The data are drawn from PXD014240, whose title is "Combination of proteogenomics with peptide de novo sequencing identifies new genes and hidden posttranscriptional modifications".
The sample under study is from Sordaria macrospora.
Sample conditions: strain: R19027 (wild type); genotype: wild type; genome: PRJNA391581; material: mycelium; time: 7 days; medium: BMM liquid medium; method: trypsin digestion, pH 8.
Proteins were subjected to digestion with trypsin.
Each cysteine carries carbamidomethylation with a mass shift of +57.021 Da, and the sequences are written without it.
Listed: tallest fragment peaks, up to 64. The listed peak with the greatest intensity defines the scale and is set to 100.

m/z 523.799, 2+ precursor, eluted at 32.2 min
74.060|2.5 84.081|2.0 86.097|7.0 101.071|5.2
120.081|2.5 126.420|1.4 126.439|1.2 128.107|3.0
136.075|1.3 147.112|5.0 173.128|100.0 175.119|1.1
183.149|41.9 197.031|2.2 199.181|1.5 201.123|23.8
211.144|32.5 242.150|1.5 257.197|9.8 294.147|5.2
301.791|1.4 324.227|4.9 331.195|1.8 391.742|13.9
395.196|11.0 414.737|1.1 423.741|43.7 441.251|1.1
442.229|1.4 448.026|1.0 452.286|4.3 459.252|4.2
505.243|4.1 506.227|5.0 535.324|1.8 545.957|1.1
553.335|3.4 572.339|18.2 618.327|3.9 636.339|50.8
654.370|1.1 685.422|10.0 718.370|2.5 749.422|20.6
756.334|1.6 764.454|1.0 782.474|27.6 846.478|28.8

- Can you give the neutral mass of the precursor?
  Subtract 1.00728 from the m/z and multiply the result by 2: 1045.583 Da.

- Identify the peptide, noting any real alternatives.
  TVPLIQTM(ox)K, probability 99%

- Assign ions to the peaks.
  a1 = 74.060 | Imm-K-NH3 = 84.081 | Imm-L/I = 86.097 | Imm-Q = 101.071 | y1 = 147.112 | a2 = 173.128 | internal PL-CO = 183.149 | b2 = 201.123 | internal PL = 211.144 | internal IQ = 242.150 | y2 = 294.147 | internal PLI = 324.227 | y3-CH4SO = 331.195 | y7-CH4SO 2+ = 391.742 | y3 = 395.196 | y7-H2O 2+ = 414.737 | y7 2+ = 423.741 | internal PLIQ = 452.286 | y4-CH4SO = 459.252 | y4-H2O = 505.243 | y4-NH3 = 506.227 | internal PLIQT = 553.335 | y5-CH4SO = 572.339 | y5-H2O = 618.327 | y5 = 636.339 | y6-CH4SO = 685.422 | y6 = 749.422 | y7-CH4SO = 782.474 | y7 = 846.478